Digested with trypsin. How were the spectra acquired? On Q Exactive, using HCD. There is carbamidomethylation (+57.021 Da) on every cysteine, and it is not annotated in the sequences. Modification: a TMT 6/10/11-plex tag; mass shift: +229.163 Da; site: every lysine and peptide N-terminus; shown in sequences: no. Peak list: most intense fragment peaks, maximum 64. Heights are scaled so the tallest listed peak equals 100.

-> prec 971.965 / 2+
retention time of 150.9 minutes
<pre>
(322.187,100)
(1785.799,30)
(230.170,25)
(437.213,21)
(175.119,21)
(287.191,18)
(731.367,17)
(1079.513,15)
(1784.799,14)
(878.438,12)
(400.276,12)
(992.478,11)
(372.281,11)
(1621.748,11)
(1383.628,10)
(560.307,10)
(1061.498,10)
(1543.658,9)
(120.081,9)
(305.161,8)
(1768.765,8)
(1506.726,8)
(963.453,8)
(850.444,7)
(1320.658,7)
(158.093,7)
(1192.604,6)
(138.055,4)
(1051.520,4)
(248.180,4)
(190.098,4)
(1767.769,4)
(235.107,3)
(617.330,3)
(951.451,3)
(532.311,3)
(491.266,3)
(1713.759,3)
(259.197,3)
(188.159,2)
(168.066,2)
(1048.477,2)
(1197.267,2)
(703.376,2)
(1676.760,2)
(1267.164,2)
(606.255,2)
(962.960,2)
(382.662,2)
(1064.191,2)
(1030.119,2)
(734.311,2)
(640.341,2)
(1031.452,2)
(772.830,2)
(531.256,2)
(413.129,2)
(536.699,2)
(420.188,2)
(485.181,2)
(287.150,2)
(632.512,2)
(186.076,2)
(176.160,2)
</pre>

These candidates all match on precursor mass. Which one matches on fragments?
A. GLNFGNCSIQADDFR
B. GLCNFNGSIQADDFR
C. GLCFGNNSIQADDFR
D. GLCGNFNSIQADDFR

Chosen: D (GLCGNFNSIQADDFR).

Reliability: 0.99
Peaks accounted for: 175.119 [y1] | 322.187 [y2] | 437.213 [y3] | 951.451 [y8] | 1383.628 [y12] | 1543.658 [y13] | 287.191 [b1] | 400.276 [b2] | 560.307 [b3] | 617.330 [b4] | 731.367 [b5] | 878.438 [b6] | 992.478 [b7] | 1079.513 [b8] | 1192.604 [b9] | 1320.658 [b10] | 1506.726 [b12] | 1621.748 [b13] | 158.093 [y1-NH3] | 305.161 [y2-NH3] | 420.188 [y3-NH3] | 606.255 [y5-NH3] | 734.311 [y6-NH3] | 1048.477 [y9-NH3] | 1061.498 [b8-H2O] | 259.197 [a1] | 372.281 [a2] | 532.311 [a3] | 703.376 [a5] | 850.444 [a6] | 1051.520 [a8] | 962.960 [p-H2O(2+)] | 963.453 [p-NH3(2+)] | 120.081 [imm(F)] | 230.170 [whole tag]